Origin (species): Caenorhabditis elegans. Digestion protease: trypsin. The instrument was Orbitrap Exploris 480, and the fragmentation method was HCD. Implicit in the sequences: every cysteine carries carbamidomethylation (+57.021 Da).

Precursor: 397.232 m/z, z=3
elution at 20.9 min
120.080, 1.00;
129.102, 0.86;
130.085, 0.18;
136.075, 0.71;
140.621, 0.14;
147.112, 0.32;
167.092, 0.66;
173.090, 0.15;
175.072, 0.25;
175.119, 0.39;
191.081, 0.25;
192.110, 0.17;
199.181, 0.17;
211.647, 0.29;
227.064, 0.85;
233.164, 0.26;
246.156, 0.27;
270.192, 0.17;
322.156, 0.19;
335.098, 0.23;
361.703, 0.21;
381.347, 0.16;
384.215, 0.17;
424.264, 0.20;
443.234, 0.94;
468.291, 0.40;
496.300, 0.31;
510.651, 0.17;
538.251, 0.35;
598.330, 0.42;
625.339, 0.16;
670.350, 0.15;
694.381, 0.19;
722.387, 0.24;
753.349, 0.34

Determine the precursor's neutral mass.
1188.674 Da = 3 × (m/z − 1.00728).

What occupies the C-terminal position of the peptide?
R, arginine.

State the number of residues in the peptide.
10 residues in total.

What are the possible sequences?
RIPTPELHAR, 99%

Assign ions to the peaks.
468.29,b4
175.12,y1
496.30,y4
246.16,y2
722.39,y6
361.70,y6²⁺
694.38,b6
270.19,b2
192.11,y3²⁺
625.34,y5

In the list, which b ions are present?
b2, b4 and b6.

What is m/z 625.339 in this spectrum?
m/z 625.339: y5, the last 5 residues (ELHAR), charge 1+.